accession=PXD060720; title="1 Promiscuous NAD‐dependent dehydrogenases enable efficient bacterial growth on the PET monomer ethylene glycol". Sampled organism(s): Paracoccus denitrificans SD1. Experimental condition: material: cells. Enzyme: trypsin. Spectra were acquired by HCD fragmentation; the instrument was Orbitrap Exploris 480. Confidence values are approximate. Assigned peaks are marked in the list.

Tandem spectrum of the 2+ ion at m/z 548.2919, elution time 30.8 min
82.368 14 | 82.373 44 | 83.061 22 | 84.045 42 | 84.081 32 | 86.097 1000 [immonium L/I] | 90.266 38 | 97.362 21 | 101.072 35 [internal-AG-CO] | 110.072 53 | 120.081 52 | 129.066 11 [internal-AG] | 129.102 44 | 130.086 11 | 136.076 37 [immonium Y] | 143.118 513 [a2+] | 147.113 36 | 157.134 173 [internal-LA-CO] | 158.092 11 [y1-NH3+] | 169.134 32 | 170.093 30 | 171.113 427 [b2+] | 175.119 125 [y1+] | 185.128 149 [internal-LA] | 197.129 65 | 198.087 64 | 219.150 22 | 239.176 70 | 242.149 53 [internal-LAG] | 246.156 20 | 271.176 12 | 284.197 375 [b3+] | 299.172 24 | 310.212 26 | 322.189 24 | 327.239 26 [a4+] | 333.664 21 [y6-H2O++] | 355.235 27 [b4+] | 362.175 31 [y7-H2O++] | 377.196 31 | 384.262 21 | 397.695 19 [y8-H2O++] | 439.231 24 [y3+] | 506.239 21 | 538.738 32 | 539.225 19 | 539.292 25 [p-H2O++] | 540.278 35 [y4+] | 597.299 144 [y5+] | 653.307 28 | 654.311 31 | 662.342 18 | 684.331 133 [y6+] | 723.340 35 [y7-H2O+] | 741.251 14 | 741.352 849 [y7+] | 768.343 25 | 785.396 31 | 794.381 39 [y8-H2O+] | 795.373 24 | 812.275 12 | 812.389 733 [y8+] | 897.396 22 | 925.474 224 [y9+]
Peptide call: GILAGSGTYTR
How sure: very high
Mods: none
Monoisotopic mass: 1094.5720 Da
Error: -2.5 ppm
Backbone bonds with an ion: 8 of 10
From protein: Uridylate kinase (pyrH, A1B965)
Position in protein: 231-241
Precursor neutral mass: 1094.569 Da